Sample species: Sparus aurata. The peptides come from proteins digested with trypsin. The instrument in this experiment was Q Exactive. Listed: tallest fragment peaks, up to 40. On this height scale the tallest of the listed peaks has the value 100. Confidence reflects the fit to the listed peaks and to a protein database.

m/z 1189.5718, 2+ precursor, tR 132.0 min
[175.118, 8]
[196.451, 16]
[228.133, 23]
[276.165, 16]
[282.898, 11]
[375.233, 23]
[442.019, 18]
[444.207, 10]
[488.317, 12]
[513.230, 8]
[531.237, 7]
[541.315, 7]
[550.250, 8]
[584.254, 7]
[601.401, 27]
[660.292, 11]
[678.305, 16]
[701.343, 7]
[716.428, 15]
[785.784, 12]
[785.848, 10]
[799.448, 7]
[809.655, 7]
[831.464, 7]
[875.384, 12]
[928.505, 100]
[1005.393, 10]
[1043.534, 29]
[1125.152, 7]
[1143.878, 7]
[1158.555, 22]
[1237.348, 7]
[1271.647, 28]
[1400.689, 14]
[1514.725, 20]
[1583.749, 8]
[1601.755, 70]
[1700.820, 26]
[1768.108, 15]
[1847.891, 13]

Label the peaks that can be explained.
y1 +R = 175.118, y2 +T = 276.165, y3 +V = 375.233, y4 +I = 488.317, y5 +L = 601.401, y6 +D = 716.428, y8 +PD = 928.505, y9 +D = 1043.534, y10 +D = 1158.555, y11 +L = 1271.647, y12 +E = 1400.689, y13 +N = 1514.725, y14 +S = 1601.755, y15 +V = 1700.820, y16 +F = 1847.891, b2 +VQ = 228.133, b4 +TD = 444.207, b5 +S = 531.237, b6 +F = 678.305, y14-18 = 1583.749, b5-18 = 513.230, b6-18 = 660.292

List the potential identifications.
VQTDSFVSNELDDPDDLIVTR
P(correct): 0.99

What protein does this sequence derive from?
Translation initiation factor eIF2B subunit delta (EIF2B4, A0A671V5J2), residues 473 to 493.